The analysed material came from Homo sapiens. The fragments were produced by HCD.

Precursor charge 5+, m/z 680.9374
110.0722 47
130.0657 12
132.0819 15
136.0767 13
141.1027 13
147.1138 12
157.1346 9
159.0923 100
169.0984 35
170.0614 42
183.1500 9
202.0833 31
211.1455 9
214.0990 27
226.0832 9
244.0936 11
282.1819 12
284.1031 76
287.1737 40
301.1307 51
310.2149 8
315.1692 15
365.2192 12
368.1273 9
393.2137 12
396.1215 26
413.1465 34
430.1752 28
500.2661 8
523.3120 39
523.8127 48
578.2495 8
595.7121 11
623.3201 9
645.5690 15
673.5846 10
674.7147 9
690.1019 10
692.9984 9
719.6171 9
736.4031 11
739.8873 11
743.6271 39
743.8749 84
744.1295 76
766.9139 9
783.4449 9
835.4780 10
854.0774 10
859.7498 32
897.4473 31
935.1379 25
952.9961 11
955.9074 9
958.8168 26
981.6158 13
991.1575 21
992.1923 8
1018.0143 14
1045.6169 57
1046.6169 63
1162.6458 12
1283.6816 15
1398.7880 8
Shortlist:
1. WNEPALIDQYHEGLSDHIQEELSHLEVAK, 90%
Formula: C151H226N40O50
Explained intensity: 36%
Organism: Homo sapiens
Observed mass: 3399.651 Da
Residues whose order the peaks leave open: W1-N2, D8-E12, G13-D16, H17-L22, S23-A28
Annotated peaks:
ion	m/z
immonium H	110.0722
immonium Y	136.0767
y1	147.1138
immonium W	159.0923
int PAL	282.1819
b2-NH3	284.1031
b2	301.1307
b3-NH3	413.1465
b3	430.1752
y13++	766.9139
y7	783.4449
y22+++	859.7498
y23+++	897.4473
y24+++	935.1379
y17++	952.9961
y25+++	958.8168
y26+++	991.1575
Another precursor seems to contribute: SGGLPLVLSM[Oxidation]LTR, charge 2, m/z 680.39; its peaks: b3 202.0833, b4 315.1692, y5 623.3201, y6 736.4031, y7 835.4780, y9 1045.6169